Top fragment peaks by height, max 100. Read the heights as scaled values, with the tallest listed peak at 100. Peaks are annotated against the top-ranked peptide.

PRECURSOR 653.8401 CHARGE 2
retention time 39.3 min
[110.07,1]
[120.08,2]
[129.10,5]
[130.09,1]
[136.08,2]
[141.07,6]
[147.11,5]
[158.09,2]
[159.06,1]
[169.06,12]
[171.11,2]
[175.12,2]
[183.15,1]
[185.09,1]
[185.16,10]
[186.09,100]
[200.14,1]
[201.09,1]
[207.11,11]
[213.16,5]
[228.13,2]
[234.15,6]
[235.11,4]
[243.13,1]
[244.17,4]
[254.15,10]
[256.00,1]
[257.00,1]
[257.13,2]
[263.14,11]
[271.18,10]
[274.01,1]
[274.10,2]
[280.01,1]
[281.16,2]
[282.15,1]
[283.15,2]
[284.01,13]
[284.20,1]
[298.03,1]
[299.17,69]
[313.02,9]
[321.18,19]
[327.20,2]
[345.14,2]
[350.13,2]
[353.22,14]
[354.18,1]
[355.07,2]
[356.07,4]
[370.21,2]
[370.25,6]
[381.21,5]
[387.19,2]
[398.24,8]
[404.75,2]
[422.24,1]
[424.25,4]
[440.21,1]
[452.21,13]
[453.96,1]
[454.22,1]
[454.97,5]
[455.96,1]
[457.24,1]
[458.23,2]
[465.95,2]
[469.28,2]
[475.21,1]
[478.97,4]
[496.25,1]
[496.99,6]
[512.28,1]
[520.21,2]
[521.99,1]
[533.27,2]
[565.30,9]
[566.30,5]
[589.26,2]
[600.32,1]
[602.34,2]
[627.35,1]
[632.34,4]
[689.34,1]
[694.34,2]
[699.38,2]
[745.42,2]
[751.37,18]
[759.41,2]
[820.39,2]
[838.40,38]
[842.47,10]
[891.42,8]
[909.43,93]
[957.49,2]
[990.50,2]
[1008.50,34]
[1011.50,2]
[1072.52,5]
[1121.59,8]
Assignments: 129.10 y1-18, 130.09 y1-17, 147.11 y1, 158.09 a2, 169.06 b2-17, 171.11 internal VA, 185.16 internal LV-28, 186.09 b2, 200.14 internal NL-28, 213.16 internal LV, 228.13 internal NL, 234.15 y2, 243.13 internal EL, 271.18 a3, 274.10 internal SGE, 281.16 b3-18, 282.15 b3-17, 284.20 internal LVA, 299.17 b3, 321.18 y3, 327.20 internal NLV, 345.14 internal ASGE, 370.25 a4, 381.21 b4-17, 387.19 internal SGEL, 398.24 b4, 452.21 y4, 469.28 b5, 496.25 y10-17(2+), 565.30 y5, 694.34 y6, 751.37 y7, 820.39 y8-18, 838.40 y8, 891.42 y9-18, 909.43 y9, 990.50 y10-18, 1008.50 y10, 1121.59 y11
Proposed peptides:
1. ANLVASGELMSSK, secure, 99%
Mods: none
Theoretical neutral mass: 1305.6599 Da
Precursor error: +4.4 ppm
Matched intensity: 72%
Bond coverage: 11 of 12
From protein: U5 small nuclear ribonucleoprotein 200 kDa helicase (SNRNP200, O75643)
Residues: 242-254
Protein's organism: Homo sapiens

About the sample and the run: The biological material was derived from Homo sapiens. Ion dissociation was performed by HCD.